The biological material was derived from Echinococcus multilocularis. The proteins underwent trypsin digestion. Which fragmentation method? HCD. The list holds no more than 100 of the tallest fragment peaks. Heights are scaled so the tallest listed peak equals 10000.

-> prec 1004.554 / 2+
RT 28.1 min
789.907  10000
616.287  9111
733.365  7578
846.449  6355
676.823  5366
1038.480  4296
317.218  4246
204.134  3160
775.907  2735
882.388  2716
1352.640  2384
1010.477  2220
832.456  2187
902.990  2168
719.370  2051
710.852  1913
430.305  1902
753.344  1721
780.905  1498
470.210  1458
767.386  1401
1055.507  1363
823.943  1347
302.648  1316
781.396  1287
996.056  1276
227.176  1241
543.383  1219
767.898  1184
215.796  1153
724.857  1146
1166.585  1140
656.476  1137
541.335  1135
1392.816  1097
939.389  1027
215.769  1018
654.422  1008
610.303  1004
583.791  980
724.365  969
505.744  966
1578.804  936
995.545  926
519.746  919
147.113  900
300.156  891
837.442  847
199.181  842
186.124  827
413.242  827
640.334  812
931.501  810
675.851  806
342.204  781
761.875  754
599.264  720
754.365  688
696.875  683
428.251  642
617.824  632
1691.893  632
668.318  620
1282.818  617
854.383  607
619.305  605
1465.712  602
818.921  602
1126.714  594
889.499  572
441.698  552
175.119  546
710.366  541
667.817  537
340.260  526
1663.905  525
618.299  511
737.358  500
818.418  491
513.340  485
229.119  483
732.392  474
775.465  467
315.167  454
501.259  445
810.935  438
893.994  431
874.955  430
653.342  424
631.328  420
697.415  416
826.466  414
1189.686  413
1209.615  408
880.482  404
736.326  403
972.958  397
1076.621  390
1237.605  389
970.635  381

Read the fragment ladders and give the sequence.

Precursor neutral mass is 2007.093 Da (m/z 1004.554, charge state 2+).

y ions: C-terminus first, starting mass water plus a proton (19.018):
y1 147.113: +128.095 = K
y2 204.134: +57.021 = G
y3 317.218: +113.084 = L/I
y4 430.305: +113.087 = L/I
y5 543.383: +113.078 = L/I
y6 656.476: +113.093 = L/I
y 970.635: +314.159 = possibly K + W
y 1126.714: +156.079 = possibly G + V
y 1392.816: +266.102 = possibly E + H
MH+ exceeds the last y ion by 615.28, corresponding to an unresolved gap

b series | from N-terminus | start H+ (1.007):
b 501.259: +500.252 = an unresolved gap
b 616.287: +115.028 = D
b 753.344: +137.057 = H
b 882.388: +129.044 = E
b 1038.480: +156.092 = possibly R, or G + V
b 1166.585: +128.105 = K
b 1237.605: +71.020 = A
b 1352.640: +115.035 = D
b 1465.712: +113.072 = L/I
b 1578.804: +113.092 = L/I
b 1691.893: +113.089 = L/I
Going from the last b ion to the whole peptide (MH+ minus water): 298.20 = an unresolved gap

Putting the steps together: [500.252 Da]DHE[156.092 Da]KADLLLLGK. This is not a full sequence. Each L may be isoleucine.

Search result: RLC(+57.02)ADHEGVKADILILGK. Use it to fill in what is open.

RLC(+57.02)A weighs 500.253, for the gap of 500.252.
GV weighs 156.090, for the gap of 156.092.
Its calculated mass is 2007.094 Da, and the precursor gives 2007.093.

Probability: 0.99
Peak labels: 147.113 [y1]; 204.134 [y2]; 317.218 [y3]; 430.305 [y4]; 543.383 [y5]; 656.476 [y6]; 970.635 [y9]; 1126.714 [y11]; 1392.816 [y13]; 501.259 [b4]; 616.287 [b5]; 753.344 [b6]; 882.388 [b7]; 1038.480 [b9]; 519.746 [b9^2]; 1166.585 [b10]; 583.791 [b10^2]; 1237.605 [b11]; 619.305 [b11^2]; 1352.640 [b12]; 676.823 [b12^2]; 1465.712 [b13]; 733.365 [b13^2]; 1578.804 [b14]; 789.907 [b14^2]; 1691.893 [b15]; 846.449 [b15^2]; 902.990 [b16^2]; 931.501 [b17^2]; 186.124 [y2-18]; 599.264 [b5-17]; 736.326 [b6-17]; 610.303 [b11-18^2]; 667.817 [b12-18^2]; 724.365 [b13-18^2]; 724.857 [b13-17^2]; 780.905 [b14-18^2]; 781.396 [b14-17^2]; 837.442 [b15-18^2]; 893.994 [b16-18^2]; 1010.477 [a9]; 1209.615 [a11]; 1663.905 [a15]; 995.545 [p-18^2]; 199.181 [internal-IL-28]; 227.176 [internal-IL]; 229.119 [internal-DI]; 300.156 [internal-ADI]; 315.167 [internal-KAD]; 340.260 [internal-ILI]; 342.204 [internal-DIL]; 413.242 [internal-ADIL]; 428.251 [internal-KADI]; 668.318 [b12-18^2 isotope]; 996.056 [p-18^2 isotope]